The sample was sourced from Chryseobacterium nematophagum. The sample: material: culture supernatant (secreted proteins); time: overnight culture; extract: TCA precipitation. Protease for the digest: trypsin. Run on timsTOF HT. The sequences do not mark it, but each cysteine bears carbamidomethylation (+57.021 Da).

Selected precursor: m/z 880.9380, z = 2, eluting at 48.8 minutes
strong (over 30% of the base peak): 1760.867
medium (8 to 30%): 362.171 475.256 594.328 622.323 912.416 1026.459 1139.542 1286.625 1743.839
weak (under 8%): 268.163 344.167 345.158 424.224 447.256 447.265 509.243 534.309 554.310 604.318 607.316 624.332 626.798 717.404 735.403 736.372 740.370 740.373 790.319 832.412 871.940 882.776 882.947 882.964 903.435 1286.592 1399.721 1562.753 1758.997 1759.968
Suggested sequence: PTYLFINGDGEEIHR
Chance of being right: 99%
Other candidates: none close
Monoisotopic mass: 1759.8529 Da
Share of listed intensity explained: 74%
Bond coverage: 9 of 14
Order taken from the database: G8-D9, G10-E11, E12-R15
Assignments: 1760.867 (precursor) | 1139.542 (y10) | 1026.459 (y9) | 622.323 (b5) | 475.256 (b4) | 1286.625 (y11) | 594.328 (a5) | 912.416 (y8) | 362.171 (b3) | 1562.753 (y13) | 735.403 (b6) | 554.310 (y4) | 832.412 (y14++) | 740.370 (y6) | 604.318 (b5-H2O) | 424.224 (int YLF) | 717.404 (b6-H2O)